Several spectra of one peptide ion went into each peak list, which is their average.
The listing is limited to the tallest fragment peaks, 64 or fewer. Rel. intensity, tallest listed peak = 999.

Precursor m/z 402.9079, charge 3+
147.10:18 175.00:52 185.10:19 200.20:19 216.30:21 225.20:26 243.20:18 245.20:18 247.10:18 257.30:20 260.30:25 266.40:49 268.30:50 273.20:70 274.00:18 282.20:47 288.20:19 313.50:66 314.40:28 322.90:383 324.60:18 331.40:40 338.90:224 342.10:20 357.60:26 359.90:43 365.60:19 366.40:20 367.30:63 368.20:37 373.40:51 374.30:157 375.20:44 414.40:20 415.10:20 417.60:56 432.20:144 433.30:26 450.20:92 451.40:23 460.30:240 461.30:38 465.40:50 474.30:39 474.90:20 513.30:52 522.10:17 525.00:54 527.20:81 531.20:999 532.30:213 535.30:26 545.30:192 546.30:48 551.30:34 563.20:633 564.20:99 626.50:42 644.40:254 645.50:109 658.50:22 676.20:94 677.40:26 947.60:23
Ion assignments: {"y2": 260.30, "y3": 373.40, "y4": 460.30, "y5": 531.20, "y6": 644.40, "y6++": 322.90, "b5": 450.20, "b6": 563.20, "b6++": 282.20, "b7": 676.20, "b7++": 338.90, "b8++": 374.30, "b10": 947.60, "b10++": 474.30, "y5-H2O": 513.30, "b5-H2O": 432.20, "b6-H2O": 545.30, "b5-H2O isotope": 433.30, "b5 isotope": 451.40, "y4 isotope": 461.30, "y5 isotope": 532.30, "b6-H2O isotope": 546.30, "b6 isotope": 564.20, "y6 isotope": 645.50}
Assignment: FGASSLLASLLK, 0.99
Mods: none
Formula: C56H95N13O16
Matched intensity: 76%
Backbone bonds with an ion: 6 of 11
Protein: Deoxyribose-phosphate aldolase (deoC, P0A6L0)
Residues the ladder does not order: F1-S5, L11-K12

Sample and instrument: Species sampled: Escherichia coli. Acquired with CID fragmentation. Fragment masses are of low resolution, good to about 0.5 m/z.